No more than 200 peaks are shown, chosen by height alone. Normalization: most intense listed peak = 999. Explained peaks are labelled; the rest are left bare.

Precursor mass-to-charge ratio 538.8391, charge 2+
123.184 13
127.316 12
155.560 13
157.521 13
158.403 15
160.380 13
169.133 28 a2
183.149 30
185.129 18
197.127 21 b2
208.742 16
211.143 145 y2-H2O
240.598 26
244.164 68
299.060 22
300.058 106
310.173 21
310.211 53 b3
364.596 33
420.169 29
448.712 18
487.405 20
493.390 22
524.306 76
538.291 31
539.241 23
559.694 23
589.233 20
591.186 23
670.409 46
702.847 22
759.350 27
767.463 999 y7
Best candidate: VPLQLVPTLP
Conf.: 0.60

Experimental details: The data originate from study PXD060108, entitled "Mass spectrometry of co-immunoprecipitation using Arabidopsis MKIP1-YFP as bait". The specimen is from Arabidopsis thaliana. Experimental condition: strain: Col-0; extract: anti-YFP co-immunoprecipitate. Digestion enzyme: trypsin. MS used: Q Exactive. Multiply charged fragments may be listed at their singly charged m/z, since the data were charge-deconvoluted.